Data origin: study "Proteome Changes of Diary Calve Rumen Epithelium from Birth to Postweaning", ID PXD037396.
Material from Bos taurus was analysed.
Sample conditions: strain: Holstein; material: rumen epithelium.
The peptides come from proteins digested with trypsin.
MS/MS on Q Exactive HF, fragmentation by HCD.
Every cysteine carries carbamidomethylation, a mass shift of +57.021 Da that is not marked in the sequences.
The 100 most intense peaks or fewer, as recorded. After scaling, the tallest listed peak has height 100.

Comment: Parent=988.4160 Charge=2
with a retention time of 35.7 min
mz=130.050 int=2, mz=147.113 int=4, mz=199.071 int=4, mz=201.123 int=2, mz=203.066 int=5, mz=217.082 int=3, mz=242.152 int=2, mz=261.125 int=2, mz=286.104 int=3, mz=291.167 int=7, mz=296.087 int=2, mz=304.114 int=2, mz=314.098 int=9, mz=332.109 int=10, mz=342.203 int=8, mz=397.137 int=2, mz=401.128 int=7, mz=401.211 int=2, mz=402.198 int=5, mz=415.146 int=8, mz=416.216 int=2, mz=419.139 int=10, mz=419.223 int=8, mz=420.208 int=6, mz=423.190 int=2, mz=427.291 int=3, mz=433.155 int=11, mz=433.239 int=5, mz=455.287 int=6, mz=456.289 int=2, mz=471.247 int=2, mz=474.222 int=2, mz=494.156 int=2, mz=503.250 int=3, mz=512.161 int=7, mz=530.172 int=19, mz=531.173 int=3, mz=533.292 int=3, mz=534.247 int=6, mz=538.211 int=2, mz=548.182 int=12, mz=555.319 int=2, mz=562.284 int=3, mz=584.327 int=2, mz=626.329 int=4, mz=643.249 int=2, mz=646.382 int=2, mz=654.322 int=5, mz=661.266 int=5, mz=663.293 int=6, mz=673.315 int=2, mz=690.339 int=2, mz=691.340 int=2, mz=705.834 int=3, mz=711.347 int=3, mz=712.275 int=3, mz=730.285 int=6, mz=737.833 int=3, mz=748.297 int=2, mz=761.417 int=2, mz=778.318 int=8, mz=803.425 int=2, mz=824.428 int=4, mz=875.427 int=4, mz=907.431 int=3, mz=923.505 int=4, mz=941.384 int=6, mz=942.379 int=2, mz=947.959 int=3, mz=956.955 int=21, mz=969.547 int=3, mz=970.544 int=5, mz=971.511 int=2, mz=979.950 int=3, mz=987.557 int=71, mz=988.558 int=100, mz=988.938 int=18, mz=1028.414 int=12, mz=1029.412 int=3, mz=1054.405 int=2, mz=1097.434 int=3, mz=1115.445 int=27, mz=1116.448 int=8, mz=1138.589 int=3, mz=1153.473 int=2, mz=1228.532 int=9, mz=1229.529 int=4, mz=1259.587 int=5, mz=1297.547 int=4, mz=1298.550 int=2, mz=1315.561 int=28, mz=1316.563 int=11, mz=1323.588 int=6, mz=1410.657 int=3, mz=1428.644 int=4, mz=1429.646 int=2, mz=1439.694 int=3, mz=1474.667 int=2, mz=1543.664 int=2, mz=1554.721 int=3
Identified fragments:
  1315.561 y12
  1115.445 y10
  530.172 b5-H2O
  1028.414 y9
  548.182 b5
  433.155 b4
  1316.563 y12 isotope
  419.139 internal SDTD
  332.109 b3
  1228.532 y11
  314.098 b3-H2O
  415.146 b4-H2O
  778.318 y7
  1116.448 y10 isotope
  419.223 y4
  291.167 y3
  663.293 y6
  941.384 y8
  730.285 b7-H2O
  534.247 y5
  203.066 internal SD
  402.198 y4-NH3
  661.266 b6
  1428.644 y13
  1229.529 y11 isotope
  199.071 b2-H2O
  1297.547 y12-H2O
  147.113 y1
  1029.412 y9 isotope
  531.173 b5-H2O isotope
  1097.434 y10-H2O
  217.082 b2
  748.297 b7
  1429.646 y13 isotope
  201.123 internal IS
  1543.664 y14
  304.114 a3
  942.379 y8 isotope
  1298.550 y12-H2O isotope
  643.249 b6-H2O
  130.050 b1
  401.211 y4-H2O
Match: [+42.0106]-SSDTDISLSSYDEDQGSK [secure, 99%]
Cleavages seen: 16 of 17
Observed mass: 1974.817 Da
Probably co-isolated: YPIEHGIITNWDDM[+15.9949]EK (2+), giving b2 261.125, y3 423.190, b4 503.250, b10 1138.589, b12 1439.694, y12 1474.667, b13 1554.721